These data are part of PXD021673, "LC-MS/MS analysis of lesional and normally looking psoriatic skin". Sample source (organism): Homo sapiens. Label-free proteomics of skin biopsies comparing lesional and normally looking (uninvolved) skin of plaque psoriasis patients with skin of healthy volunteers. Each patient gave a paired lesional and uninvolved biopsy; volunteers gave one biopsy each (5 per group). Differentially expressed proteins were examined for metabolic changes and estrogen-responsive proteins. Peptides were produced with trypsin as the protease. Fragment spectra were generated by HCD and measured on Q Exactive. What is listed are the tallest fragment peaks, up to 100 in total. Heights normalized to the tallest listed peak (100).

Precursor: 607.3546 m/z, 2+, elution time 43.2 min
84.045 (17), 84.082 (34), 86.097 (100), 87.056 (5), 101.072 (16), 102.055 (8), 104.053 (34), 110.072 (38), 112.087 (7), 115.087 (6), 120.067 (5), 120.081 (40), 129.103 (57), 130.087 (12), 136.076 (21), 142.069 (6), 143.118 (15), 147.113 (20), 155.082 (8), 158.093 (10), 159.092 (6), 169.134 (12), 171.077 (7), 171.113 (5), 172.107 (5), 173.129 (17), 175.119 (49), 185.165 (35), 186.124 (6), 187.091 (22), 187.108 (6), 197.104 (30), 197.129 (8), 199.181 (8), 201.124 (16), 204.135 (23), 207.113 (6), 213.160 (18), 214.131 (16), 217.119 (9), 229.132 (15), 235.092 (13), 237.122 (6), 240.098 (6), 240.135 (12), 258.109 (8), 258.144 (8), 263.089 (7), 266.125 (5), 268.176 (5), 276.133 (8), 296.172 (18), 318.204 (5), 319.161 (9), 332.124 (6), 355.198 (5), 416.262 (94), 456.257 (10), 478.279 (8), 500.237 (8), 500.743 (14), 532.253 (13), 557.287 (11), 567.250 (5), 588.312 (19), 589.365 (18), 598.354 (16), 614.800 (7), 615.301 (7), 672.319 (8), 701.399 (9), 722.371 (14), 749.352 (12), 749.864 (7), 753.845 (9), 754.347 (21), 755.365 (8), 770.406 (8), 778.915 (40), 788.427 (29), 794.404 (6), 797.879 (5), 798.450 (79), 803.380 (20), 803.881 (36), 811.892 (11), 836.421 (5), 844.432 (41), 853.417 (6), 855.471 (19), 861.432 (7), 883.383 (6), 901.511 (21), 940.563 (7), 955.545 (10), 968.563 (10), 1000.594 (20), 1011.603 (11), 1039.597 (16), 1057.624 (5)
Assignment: GRVLSIGDGIAR
Confidence: 99%
Bond coverage: 9 of 11 | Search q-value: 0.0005 | Observed mass: 1212.695 Da | Cleavage: one end was not made by the enzyme | Residues the ladder does not order: G1-R2, G7-D8
Ions assigned: 175.119 y1, 416.262 y4, 588.312 y6, 701.399 y7, 788.427 y8, 901.511 y9, 1000.594 y10, 214.131 b2, 798.450 b8, 855.471 b9, 968.563 b10, 1039.597 b11, 158.093 y1-NH3, 229.132 y2-NH3, 197.104 b2-NH3, 296.172 b3-NH3, 940.563 a10, 1011.603 a11, 598.354 p-H2O^2, 240.135 internal-SIG-H2O, 258.144 internal-SIG, 86.097 L/I immonium, 112.087 R-NH3 immonium